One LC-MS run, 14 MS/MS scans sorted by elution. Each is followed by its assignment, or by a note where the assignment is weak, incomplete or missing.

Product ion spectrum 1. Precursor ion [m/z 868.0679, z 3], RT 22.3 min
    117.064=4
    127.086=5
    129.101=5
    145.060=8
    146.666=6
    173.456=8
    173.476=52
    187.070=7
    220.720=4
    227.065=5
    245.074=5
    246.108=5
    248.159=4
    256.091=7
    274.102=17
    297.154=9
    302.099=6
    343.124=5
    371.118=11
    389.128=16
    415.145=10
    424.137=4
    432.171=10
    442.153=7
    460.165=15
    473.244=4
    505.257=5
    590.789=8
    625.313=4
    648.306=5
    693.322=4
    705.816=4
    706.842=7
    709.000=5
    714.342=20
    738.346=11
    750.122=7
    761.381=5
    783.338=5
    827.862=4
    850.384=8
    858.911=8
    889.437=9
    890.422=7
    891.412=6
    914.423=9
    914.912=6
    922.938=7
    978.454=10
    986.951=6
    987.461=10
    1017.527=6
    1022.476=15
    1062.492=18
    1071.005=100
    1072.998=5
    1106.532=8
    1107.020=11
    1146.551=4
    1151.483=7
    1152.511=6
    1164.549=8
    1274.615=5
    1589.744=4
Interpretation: SGEDAPAQQQNAEEQKQQQQETK selected as M+2
Reliability: confident
Molecular formula: C103H166N34O45
Theoretical neutral mass: 2599.1746 Da
Species: Labeo rohita
Interpreted peaks: 117.064 a2 | 129.101 y1-H2O | 145.060 b2 | 187.070 internal-GE | 227.065 internal-ED-H2O | 245.074 internal-ED | 246.108 a3 | 248.159 y2 | 256.091 b3-H2O | 274.102 b3 | 297.154 internal-PAQ | 302.099 internal-GED | 371.118 b4-H2O | 389.128 b4 | 432.171 a5 | 442.153 b5-H2O | 460.165 b5 | 505.257 y4 | 693.322 y11-H2O²⁺ | 761.381 y6 | 850.384 y14-NH3²⁺ | 858.911 y14²⁺ | 889.437 y7 | 914.423 y15-NH3²⁺ | 922.938 y15²⁺ | 978.454 y16-NH3²⁺ | 986.951 y16²⁺ | 987.461 y16²⁺ 13C | 1017.527 y8 | 1022.476 y17²⁺ | 1062.492 y18-NH3²⁺ | 1071.005 y18²⁺ | 1106.532 y19²⁺ | 1274.615 y10

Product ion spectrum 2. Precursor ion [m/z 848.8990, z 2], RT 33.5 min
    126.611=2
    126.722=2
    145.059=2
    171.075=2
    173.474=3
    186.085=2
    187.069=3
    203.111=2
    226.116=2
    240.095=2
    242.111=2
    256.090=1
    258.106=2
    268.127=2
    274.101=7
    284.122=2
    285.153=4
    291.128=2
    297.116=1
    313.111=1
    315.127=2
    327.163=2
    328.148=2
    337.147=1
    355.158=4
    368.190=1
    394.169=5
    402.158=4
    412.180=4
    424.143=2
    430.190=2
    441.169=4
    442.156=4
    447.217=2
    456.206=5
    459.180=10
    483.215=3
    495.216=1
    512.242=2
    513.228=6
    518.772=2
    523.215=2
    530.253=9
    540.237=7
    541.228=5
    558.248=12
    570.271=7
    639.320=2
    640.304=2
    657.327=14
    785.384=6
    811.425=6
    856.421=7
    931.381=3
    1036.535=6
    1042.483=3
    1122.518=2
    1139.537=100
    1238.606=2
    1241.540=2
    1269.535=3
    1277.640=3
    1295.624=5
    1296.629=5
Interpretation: SGEQGVPGEAGAP[Oxidation]GPAGSR
Reliability: leaning
Interpreted peaks: 145.059 b2 | 171.075 internal-P[Oxidation]G | 186.085 internal-QG | 187.069 internal-GE | 226.116 internal-GPA | 240.095 internal-EQ-H2O | 242.111 internal-GAP[Oxidation] | 256.090 b3-H2O | 258.106 internal-EQ | 268.127 internal-P[Oxidation]GP | 274.101 b3 | 284.122 internal-PGE | 285.153 internal-QGV | 297.116 internal-GEQ-H2O | 315.127 internal-GEQ | 355.158 internal-PGEA | 402.158 b4 | 412.180 internal-PGEAG | 441.169 b5-H2O | 442.156 b5-NH3 | 459.180 b5 | 483.215 internal-PGEAGA | 513.228 y12-NH3²⁺ | 530.253 a6 | 540.237 b6-H2O | 558.248 b6 | 570.271 y13²⁺ | 639.320 y7-H2O | 640.304 y7-NH3 | 657.327 y7 | 785.384 y9 | 856.421 y10 | 1042.483 y12 | 1122.518 y13-NH3 | 1139.537 y13 | 1238.606 y14 | 1295.624 y15 | 1296.629 y15 13C

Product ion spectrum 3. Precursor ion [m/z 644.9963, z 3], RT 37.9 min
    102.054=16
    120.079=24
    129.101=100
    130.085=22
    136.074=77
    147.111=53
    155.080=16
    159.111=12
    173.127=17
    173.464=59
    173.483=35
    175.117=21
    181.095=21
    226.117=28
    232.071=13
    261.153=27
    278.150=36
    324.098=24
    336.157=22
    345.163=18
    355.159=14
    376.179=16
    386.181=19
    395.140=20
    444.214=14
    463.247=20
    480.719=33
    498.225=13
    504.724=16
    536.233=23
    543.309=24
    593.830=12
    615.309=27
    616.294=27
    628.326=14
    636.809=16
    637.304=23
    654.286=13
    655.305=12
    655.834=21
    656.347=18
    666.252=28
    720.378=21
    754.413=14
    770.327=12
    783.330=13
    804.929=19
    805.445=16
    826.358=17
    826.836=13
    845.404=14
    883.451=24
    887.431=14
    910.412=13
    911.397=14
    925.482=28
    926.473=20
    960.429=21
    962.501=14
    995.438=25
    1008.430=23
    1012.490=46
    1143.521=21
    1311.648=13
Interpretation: YC[Carbamidomethyl]AVKPC[Carbamidomethyl]KPGEVPEGLK selected as M+1
Reliability: fairly confident
Molecular formula: C85H138N22O25S2
Theoretical neutral mass: 1930.9645 Da
Species: Labeo rohita
Interpreted peaks: 102.054 imm E | 129.101 y1-H2O | 130.085 y1-NH3 | 136.074 imm Y | 147.111 y1 | 159.111 y3²⁺ | 324.098 b2 | 386.181 internal-KPC[Carbamidomethyl] | 463.247 y9²⁺ | 543.309 y5 | 655.834 y12²⁺ | 804.929 y15²⁺ | 925.482 y9 | 1143.521 b10-H2O

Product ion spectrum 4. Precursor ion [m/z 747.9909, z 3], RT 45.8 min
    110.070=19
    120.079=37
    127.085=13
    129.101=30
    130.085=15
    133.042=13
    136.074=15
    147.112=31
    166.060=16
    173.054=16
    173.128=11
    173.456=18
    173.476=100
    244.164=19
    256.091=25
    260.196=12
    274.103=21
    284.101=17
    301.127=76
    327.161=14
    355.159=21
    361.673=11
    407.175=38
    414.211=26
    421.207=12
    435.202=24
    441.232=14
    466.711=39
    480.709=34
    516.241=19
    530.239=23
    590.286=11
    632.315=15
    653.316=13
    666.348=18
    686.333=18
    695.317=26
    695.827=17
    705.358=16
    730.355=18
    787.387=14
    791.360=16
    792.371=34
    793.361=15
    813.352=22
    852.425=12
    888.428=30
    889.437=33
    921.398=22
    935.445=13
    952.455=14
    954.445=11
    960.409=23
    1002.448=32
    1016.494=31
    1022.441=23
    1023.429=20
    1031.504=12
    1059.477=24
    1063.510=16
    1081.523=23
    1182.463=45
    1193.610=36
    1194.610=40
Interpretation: FRHPDC[Carbamidomethyl]FVC[Carbamidomethyl]TEC[Carbamidomethyl]EENLK selected as M+1
Reliability: confident
Molecular formula: C94H141N27O31S3
Theoretical neutral mass: 2239.9449 Da
Species: Labeo rohita
Interpreted peaks: 110.070 imm H | 120.079 imm F | 129.101 y1-H2O | 130.085 y1-NH3 | 133.042 imm C(cam) | 147.112 y1 | 260.196 y2 | 327.161 b5²⁺ | 407.175 b6²⁺ | 441.232 b3 | 480.709 b7²⁺ | 530.239 b8²⁺ | 632.315 y5 | 653.316 b5 | 792.371 y6 | 813.352 b6 | 921.398 y7 | 960.409 b7 | 1022.441 y8 | 1059.477 b8 | 1182.463 y9

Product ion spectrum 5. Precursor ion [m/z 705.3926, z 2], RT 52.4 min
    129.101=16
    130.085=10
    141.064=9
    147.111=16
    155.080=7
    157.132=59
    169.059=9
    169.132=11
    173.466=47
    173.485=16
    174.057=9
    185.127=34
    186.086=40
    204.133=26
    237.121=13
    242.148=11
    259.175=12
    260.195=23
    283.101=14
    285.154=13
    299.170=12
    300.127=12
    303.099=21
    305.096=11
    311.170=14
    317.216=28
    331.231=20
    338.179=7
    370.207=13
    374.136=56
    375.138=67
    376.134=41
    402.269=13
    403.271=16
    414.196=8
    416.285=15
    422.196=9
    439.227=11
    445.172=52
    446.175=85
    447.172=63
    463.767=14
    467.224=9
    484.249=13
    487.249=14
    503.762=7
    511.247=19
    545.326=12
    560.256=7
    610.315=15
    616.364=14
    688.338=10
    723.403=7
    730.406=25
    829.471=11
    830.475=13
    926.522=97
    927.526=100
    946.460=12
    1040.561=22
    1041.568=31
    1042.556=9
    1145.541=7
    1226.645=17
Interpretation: ALGQNPVNAE[Carbamidomethyl]VLK
Reliability: doubtful
Interpreted peaks: 129.101 y1-H2O | 130.085 y1-NH3 | 147.111 y1 | 157.132 a2 | 185.127 b2 | 242.148 b3 | 260.195 y2 | 285.154 internal-VNA | 299.170 internal-LGQ | 300.127 internal-GQN | 311.170 internal-NPV | 370.207 b4 | 439.227 internal-QNPV | 463.767 y8²⁺ | 467.224 b5-NH3 | 484.249 b5 | 545.326 y4 | 616.364 y5 | 730.406 y6 | 829.471 y7 | 926.522 y8 | 927.526 y8 13C | 1040.561 y9

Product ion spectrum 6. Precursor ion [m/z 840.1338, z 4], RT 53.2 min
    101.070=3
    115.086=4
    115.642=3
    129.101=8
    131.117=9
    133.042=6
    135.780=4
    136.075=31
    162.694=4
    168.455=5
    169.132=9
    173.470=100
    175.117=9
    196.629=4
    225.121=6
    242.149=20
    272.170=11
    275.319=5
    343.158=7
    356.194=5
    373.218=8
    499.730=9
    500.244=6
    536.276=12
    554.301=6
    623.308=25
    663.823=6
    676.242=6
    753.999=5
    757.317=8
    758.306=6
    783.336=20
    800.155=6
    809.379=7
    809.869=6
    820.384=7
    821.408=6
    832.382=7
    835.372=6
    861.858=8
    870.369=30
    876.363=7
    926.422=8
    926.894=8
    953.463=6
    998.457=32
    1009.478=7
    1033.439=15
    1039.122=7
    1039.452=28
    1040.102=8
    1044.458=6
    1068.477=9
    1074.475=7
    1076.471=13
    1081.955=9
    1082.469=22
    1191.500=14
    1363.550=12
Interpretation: IQAQDRDGNPVDVQVKDNGN[Deamidated]GTYSC[Carbamidomethyl]SYTPR selected as M+2
Reliability: leaning
Alternative assignments: IQAQDRDGNPVDVQVKDN[Deamidated]GNGTYSC[Carbamidomethyl]SYTPR selected as M+2 (doubtful)
Interpreted peaks (top candidate): 101.070 imm Q | 133.042 imm C(cam) | 136.075 imm Y | 175.117 y1 | 225.121 b2-NH3 | 242.149 b2 | 272.170 y2 | 343.158 internal-DVQ | 356.194 y3-NH3 | 373.218 y3 | 499.730 b9²⁺ | 536.276 y4 | 623.308 y5 | 783.336 y6 | 809.379 b7-H2O | 835.372 prec-NH3⁴⁺ | 870.369 y7 | 998.457 b9 | 1033.439 y8 | 1074.475 b20-NH3²⁺ | 1191.500 y10 | 1363.550 y12

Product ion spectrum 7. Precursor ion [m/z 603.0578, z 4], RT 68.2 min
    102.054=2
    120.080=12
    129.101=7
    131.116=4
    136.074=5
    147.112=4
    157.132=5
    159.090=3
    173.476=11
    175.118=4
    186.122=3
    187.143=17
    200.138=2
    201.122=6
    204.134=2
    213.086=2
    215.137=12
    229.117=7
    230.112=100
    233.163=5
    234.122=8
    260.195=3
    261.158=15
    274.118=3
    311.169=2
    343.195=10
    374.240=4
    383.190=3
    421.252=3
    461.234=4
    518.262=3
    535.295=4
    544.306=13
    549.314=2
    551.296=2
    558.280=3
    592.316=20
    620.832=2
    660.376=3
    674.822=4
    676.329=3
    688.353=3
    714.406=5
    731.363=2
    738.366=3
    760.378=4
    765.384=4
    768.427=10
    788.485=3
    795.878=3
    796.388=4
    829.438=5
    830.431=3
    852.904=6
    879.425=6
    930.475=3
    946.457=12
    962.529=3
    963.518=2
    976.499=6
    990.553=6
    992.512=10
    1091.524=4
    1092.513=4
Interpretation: KINN[Deamidated]SPQNWHQLENIGNFVR
Reliability: tentative
Alternative assignments: KIN[Deamidated]NSPQNWHQLENIGNFVR (doubtful)
Too few site-determining ions to place the modification firmly.
Interpreted peaks (top candidate): 102.054 imm E | 120.080 imm F | 159.090 imm W | 175.118 y1 | 383.190 b7-H2O²⁺ | 421.252 y3 | 518.262 y4-NH3 | 535.295 y4 | 558.280 b5 | 592.316 y5 | 674.822 b11²⁺ | 731.363 b12²⁺ | 765.384 b7-H2O | 795.878 b13²⁺ | 852.904 b14²⁺ | 879.425 b8-H2O | 930.475 y8-H2O

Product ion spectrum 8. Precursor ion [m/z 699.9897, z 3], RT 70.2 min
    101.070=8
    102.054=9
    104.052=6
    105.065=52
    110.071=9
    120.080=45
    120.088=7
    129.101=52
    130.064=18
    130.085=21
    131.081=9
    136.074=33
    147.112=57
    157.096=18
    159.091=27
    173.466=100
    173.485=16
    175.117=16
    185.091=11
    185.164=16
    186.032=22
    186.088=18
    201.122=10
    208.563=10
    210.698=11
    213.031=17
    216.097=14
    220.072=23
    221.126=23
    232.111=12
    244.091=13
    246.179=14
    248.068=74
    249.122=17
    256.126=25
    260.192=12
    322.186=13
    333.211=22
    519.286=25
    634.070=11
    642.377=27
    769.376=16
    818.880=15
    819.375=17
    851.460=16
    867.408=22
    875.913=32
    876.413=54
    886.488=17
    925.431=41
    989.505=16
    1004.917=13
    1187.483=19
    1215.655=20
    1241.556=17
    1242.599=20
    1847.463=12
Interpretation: SC[Carbamidomethyl]VNTFFDHQDQVWSVK selected as M+1
Reliability: confident
Molecular formula: C93H133N25O29S
Theoretical neutral mass: 2095.9422 Da
Species: Labeo rohita
Interpreted peaks: 101.070 imm Q | 110.071 imm H | 120.080 imm F | 129.101 y1-H2O | 130.085 y1-NH3 | 147.112 y1 | 159.091 imm W | 220.072 a2 | 246.179 y2 | 248.068 b2 | 333.211 y3 | 519.286 y4 | 818.880 y13²⁺ | 819.375 y13²⁺ 13C | 867.408 y14-NH3²⁺ | 875.913 y14²⁺ | 876.413 y14²⁺ 13C | 925.431 y15²⁺ | 989.505 y8 | 1241.556 y10

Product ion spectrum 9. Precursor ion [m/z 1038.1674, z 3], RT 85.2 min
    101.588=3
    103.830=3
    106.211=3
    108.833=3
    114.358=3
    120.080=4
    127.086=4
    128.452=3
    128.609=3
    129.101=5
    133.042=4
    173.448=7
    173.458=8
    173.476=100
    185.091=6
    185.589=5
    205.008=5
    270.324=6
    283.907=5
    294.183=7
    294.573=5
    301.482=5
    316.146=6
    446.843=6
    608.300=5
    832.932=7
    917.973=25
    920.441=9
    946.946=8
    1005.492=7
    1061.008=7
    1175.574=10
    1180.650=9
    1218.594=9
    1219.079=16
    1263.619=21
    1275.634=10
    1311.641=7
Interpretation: TTEC[Carbamidomethyl]ALSEVIDVDTEGKPVFGPSAGADAFK selected as M+1
Reliability: tentative
Interpreted peaks: 120.080 imm F | 129.101 y1-H2O | 133.042 imm C(cam) | 185.091 b2-H2O | 294.183 y2 | 608.300 y6 | 920.441 y10 | 1061.008 y21²⁺ | 1218.594 y24²⁺ | 1263.619 y13

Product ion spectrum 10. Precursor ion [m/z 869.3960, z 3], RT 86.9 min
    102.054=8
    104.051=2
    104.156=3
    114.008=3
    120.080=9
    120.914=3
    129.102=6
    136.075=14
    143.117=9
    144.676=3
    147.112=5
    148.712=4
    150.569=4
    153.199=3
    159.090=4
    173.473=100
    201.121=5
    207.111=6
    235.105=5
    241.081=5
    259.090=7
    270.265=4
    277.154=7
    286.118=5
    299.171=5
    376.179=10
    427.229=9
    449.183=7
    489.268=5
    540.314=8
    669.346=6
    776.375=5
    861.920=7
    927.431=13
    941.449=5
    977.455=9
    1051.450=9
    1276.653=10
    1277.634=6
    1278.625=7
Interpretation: [Carbamidomethyl]-IQQLEEELEEEQGNMEMINDK
Reliability: tentative
Interpreted peaks: 102.054 imm E | 104.051 imm M | 129.102 y1-H2O | 143.117 a1 | 147.112 y1 | 299.171 b2 | 376.179 y3 | 427.229 b3 | 489.268 y4 | 540.314 b4 | 669.346 b5 | 927.431 b7 | 1051.450 y9

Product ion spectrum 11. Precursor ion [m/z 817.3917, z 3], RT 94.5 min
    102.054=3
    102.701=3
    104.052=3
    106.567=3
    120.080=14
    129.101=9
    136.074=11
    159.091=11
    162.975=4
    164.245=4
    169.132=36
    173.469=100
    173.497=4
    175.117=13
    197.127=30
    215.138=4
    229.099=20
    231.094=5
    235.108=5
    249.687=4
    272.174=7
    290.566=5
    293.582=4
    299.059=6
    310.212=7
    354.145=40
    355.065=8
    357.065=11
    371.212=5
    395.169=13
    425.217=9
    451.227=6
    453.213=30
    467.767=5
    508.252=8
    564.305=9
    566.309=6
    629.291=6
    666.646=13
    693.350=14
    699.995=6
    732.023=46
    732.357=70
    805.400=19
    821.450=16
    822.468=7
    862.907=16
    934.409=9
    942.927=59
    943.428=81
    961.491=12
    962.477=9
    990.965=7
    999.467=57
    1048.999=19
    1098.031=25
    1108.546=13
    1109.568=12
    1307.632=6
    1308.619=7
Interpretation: C[Pyro-carbamidomethyl]IPVIC[Carbamidomethyl]DSSKEDEIKELFER
Reliability: leaning
Interpreted peaks: 102.054 imm E | 120.080 imm F | 175.117 y1 | 229.099 a2 | 310.212 internal-IPV | 354.145 b3 | 425.217 a4 | 451.227 y3 | 453.213 b4 | 467.767 y7²⁺ | 564.305 y4 | 693.350 y5 | 732.023 y18³⁺ | 732.357 y18³⁺ 13C | 805.400 y13²⁺ | 821.450 y6 | 862.907 y14²⁺ | 934.409 y15-NH3²⁺ | 942.927 y15²⁺ | 943.428 y15²⁺ 13C | 990.965 y16-NH3²⁺ | 999.467 y16²⁺ | 1048.999 y17²⁺ | 1307.632 y10

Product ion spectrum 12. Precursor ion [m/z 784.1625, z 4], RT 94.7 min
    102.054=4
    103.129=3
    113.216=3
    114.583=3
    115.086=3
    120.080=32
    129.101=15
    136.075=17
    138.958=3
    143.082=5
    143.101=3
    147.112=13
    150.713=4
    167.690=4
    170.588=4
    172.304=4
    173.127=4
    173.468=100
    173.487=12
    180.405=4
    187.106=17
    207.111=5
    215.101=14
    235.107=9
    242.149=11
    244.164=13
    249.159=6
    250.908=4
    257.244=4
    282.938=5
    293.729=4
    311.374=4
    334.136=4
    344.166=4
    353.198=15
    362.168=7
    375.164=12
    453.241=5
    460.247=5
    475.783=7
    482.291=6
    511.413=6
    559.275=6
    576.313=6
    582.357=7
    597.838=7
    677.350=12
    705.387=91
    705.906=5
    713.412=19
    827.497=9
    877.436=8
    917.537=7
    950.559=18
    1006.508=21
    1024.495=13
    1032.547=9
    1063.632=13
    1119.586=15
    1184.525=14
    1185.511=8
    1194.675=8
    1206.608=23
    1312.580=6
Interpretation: KLPSGVPASLLMLYADNNEIDSVPGGYLAK selected as M+1
Reliability: leaning
Alternative assignments: KLPSGVPASLLMLYADN[Deamidated]NEIDSVPGGYLAK (doubtful)
Deamidation and a 13C precursor both add about 1 Da.
Species: Labeo rohita
Interpreted peaks (top candidate): 102.054 imm E | 129.101 y1-H2O | 136.075 imm Y | 147.112 y1 | 242.149 b5²⁺ | 353.198 y7²⁺ | 375.164 internal-PGGY | 475.783 b10²⁺ | 482.291 internal-PASLL | 582.357 b6 | 597.838 b12²⁺ | 705.387 y7 | 950.559 b10 | 1006.508 y10 | 1063.632 b11 | 1119.586 y11 | 1194.675 b12

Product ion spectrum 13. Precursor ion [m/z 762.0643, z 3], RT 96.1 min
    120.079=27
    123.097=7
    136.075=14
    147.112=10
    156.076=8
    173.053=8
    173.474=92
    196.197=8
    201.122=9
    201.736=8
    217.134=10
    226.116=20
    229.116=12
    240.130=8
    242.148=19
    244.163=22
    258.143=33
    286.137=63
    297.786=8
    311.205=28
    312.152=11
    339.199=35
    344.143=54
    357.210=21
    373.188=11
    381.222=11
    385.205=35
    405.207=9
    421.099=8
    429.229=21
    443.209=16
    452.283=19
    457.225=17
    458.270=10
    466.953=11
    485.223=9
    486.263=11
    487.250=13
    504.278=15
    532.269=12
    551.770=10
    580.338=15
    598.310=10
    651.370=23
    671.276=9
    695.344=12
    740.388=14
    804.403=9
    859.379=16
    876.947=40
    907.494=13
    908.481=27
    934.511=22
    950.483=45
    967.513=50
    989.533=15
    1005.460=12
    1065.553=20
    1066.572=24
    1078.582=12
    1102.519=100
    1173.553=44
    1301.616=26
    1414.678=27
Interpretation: N[Deamidated]GIVFPAGILQAPFYAQDHPK
Reliability: fairly confident
Molecular formula: C108H158N26O29
Theoretical neutral mass: 2283.1688 Da
Mass error: +1.0 ppm
Interpreted peaks: 120.079 imm F | 136.075 imm Y | 147.112 y1 | 173.053 b2 | 226.116 internal-PAG | 242.148 internal-AGI | 244.163 y2 | 258.143 a3 | 286.137 b3 | 339.199 internal-PAGI | 357.210 a4 | 381.222 y3 | 385.205 b4 | 452.283 internal-PAGIL | 504.278 a5 | 532.269 b5 | 551.770 y9²⁺ | 580.338 internal-PAGILQ | 695.344 y6 | 876.947 y16²⁺ | 950.483 y17²⁺ | 1005.460 y8 | 1102.519 y9 | 1173.553 y10 | 1301.616 y11 | 1414.678 y12

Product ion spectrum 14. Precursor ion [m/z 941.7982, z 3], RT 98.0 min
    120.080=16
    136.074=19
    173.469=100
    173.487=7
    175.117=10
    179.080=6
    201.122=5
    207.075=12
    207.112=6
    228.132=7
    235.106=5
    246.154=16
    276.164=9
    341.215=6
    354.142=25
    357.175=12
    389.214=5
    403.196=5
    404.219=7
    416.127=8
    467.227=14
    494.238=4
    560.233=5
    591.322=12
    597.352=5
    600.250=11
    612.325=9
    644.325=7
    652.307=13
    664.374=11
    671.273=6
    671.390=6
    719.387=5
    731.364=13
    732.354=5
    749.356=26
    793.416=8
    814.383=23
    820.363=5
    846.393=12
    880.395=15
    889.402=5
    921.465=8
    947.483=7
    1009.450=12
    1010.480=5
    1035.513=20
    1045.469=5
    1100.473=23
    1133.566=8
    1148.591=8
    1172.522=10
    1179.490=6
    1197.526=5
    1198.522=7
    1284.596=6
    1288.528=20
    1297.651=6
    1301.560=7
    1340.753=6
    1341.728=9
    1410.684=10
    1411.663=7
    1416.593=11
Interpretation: VEQIAAIAQELNELEYYDSPSVN[Deamidated]AR
Reliability: fairly confident
Molecular formula: C123H191N31O45
Theoretical neutral mass: 2822.3610 Da
Mass error: +4.2 ppm
Species: Labeo rohita
Interpreted peaks: 136.074 imm Y | 175.117 y1 | 201.122 a2 | 246.154 y2 | 357.175 b3 | 612.325 b6 | 644.325 y6 | 731.364 y7 | 820.363 y14-H2O²⁺ | 846.393 y8 | 1009.450 y9 | 1172.522 y10 | 1301.560 y11

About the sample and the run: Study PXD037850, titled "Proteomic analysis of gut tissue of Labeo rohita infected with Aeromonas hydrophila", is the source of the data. Organism(s): Labeo rohita. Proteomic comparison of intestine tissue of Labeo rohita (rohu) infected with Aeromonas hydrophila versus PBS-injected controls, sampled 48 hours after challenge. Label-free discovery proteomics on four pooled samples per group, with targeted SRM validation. Digestion of the proteins employed trypsin. Instrument: Orbitrap Fusion, HCD.